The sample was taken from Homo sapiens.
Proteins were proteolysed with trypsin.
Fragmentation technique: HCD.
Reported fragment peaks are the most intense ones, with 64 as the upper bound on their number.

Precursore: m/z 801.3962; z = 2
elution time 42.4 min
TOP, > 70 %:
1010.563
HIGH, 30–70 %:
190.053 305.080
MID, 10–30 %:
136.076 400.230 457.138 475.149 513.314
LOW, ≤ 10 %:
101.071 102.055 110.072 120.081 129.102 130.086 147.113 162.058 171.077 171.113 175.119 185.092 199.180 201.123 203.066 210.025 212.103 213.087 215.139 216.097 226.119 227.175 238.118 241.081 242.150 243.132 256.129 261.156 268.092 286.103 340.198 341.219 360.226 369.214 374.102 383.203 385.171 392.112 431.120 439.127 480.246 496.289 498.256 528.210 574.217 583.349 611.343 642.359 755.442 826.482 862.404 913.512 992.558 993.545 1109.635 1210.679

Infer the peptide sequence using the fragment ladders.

The precursor m/z of 801.3962 at charge 2+ translates to a neutral mass of 1600.778 Da.

Series: y; read from: C-terminus; start: water plus a proton (19.018):
y1 175.119: +156.101 = R
y3 400.230: +225.111 = possibly P + Q
y4 513.314: +113.084 = L/I
y5 642.359: +129.045 = E
y6 755.442: +113.083 = L/I
y7 826.482: +71.040 = A
y8 913.512: +87.030 = S
y9 1010.563: +97.051 = P
y10 1109.635: +99.072 = V
y11 1210.679: +101.044 = T
End of the y ladder to MH+: 391.11 = a stretch that the mass alone does not identify

Stepping through the b ions from the N-terminus, beginning from a proton (1.007):
b1 190.053: +189.046 = M(+15.99) with the terminal +42.01
b2 305.080: +115.027 = D
b3 392.112: +87.032 = S

Putting the steps together: (+42.01)-M(+15.99)DSTVPSALEL{225.111}R. This is not a full sequence. Read L as L or I.

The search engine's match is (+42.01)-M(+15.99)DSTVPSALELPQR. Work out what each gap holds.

The gap of 225.111 is PQ, calculated 225.111.
Its calculated mass is 1600.777 Da, and the precursor gives 1600.778.

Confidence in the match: firm
Ion assignments: imm Q = 101.071, imm E = 102.055, a1 = 162.058, y1 = 175.119, int PS = 185.092, b1 = 190.053, int TV = 201.123, int DS = 203.066, int LE-CO = 215.139, int PQ = 226.119, int PSA-H2O = 238.118, b2-CH4SO = 241.081, int LE = 243.132, int PSA = 256.129, b2 = 305.080, int PSAL = 369.214, b3-H2O = 374.102, y3-NH3 = 383.203, b3 = 392.112, y3 = 400.230, b4-H2O = 475.149, y4-NH3 = 496.289, int PSALE = 498.256, y4 = 513.314, b5-H2O = 574.217, int PSALEL = 611.343, y5 = 642.359, y6 = 755.442, y7 = 826.482, y8 = 913.512, y9-H2O = 992.558, y9-NH3 = 993.545, y9 = 1010.563, y10 = 1109.635, y11 = 1210.679